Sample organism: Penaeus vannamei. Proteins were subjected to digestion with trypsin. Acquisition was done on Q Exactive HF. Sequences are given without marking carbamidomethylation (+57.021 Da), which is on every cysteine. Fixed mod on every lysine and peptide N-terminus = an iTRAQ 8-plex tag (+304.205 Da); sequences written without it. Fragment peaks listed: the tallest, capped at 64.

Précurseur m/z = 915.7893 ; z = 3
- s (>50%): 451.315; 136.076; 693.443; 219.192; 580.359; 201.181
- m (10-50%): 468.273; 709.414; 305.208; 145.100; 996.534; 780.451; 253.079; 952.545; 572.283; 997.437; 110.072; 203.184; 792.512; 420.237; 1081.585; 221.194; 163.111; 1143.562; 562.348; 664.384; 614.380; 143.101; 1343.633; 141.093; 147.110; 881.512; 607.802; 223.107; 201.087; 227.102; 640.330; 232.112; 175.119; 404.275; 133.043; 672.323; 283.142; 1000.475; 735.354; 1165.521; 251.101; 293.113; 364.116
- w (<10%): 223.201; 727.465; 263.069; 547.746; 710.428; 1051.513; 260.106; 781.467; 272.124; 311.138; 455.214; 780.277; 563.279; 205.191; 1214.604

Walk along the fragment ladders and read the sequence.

Precursor at m/z 915.7893 and 3+, hence neutral mass 2744.346 Da.

y series, C-terminal end first, starting from the mass of water plus a proton (19.018):
y1 451.315: +432.297 = K(+304.21)
y2 580.359: +129.044 = E
y3 693.443: +113.084 = L/I
y4 792.512: +99.069 = V
y5 952.545: +160.033 = C(+57.02)
y6 1081.585: +129.040 = E
Subtract the last y ion from the whole peptide (MH+): 1663.77 = an unread stretch

Reading the b ions from the N-terminus, with a proton (1.007) as the start:
b1 468.273: +467.266 = Y with the terminal +304.21
b3 709.414: +241.141 = tentatively L/I + Q, order unknown
b4 780.451: +71.037 = A
b5 881.512: +101.061 = T
b6 996.534: +115.022 = D
b7 1143.562: +147.028 = M(+15.99)
b8 1214.604: +71.042 = A
b9 1343.633: +129.029 = E

b 1343.633 plus y 1081.585 differs from the neutral mass plus two protons by 321.14 = an unread stretch

Sequence with mass gaps: Y(241.141 Da)ATDM[Oxidation]AE(321.14 Da)ECVLEK. Read L as L or I.

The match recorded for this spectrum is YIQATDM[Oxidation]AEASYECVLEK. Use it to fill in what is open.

241.141 Da is IQ, whose residues add up to 241.143.
321.14 Da is ASY, whose residues add up to 321.132.
The peptide's calculated mass is 2744.350 Da.

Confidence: secure, 99%
Annotated peaks:
  133.04 imm C(cam)
  136.08 imm Y
  201.09 internal AE
  223.11 internal SY-CO
  232.11 internal CV-CO
  251.10 internal SY
  260.11 internal CV
  263.07 internal DM[Oxidation]
  272.12 internal AEA
  293.11 internal YE
  364.12 internal TDM[Oxidation]
  451.32 y(1)
  468.27 b(1)
  562.35 y(2)-H2O
  580.36 y(2)
  693.44 y(3)
  709.41 b(3)
  780.45 b(4)
  792.51 y(4)
  881.51 b(5)
  952.55 y(5)
  996.53 b(6)
  1081.59 y(6)
  1143.56 b(7)
  1214.60 b(8)
  1343.63 b(9)